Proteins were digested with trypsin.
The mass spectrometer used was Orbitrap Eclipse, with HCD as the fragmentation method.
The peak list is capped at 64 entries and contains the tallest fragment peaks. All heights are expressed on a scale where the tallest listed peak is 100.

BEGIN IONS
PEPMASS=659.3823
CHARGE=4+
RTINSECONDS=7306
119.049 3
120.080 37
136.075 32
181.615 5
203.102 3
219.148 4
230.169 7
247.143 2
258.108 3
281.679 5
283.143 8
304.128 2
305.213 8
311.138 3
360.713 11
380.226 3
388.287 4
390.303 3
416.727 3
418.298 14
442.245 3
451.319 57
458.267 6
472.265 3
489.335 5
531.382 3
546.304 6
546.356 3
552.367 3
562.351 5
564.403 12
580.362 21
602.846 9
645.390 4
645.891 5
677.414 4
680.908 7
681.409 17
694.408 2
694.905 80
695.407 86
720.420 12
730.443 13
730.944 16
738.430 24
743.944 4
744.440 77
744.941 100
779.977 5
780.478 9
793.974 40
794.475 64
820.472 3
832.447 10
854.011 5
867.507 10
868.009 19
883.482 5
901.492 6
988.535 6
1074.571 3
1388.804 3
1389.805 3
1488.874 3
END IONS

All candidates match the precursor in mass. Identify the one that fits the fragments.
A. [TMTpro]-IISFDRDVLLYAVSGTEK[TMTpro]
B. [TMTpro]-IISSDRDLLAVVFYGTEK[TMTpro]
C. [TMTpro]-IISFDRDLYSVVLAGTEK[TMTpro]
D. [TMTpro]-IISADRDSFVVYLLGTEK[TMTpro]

B fits best. Match counts for b and y ions: 7 for A, 15 for B, 6 for C and 6 for D.

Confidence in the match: 0.99
Assignments: 120.080: F immonium, 136.075: Y immonium, 219.148: internal-VF-CO, 247.143: internal-VF, 281.679: y2-H2O++, 283.143: internal-FY-CO, 305.213: cleaved tag, 311.138: internal-FY, 360.713: y4-H2O++, 390.303: a1, 418.298: b1, 442.245: y5-H2O++, 451.319: y1, 531.382: b2, 546.304: b7++, 562.351: y2-H2O, 580.362: y2, 602.846: b8++, 681.409: y3, 694.905: b10++, 695.407: b10++ 13C, 720.420: y4-H2O, 738.430: y4, 744.440: b11++, 744.941: b11++ 13C, 793.974: b12++, 794.475: b12++ 13C, 820.472: b5, 867.507: b13++, 868.009: b13++ 13C, 883.482: y5-H2O, 901.492: y5, 1074.571: b7-NH3, 1388.804: b10, 1389.805: b10 13C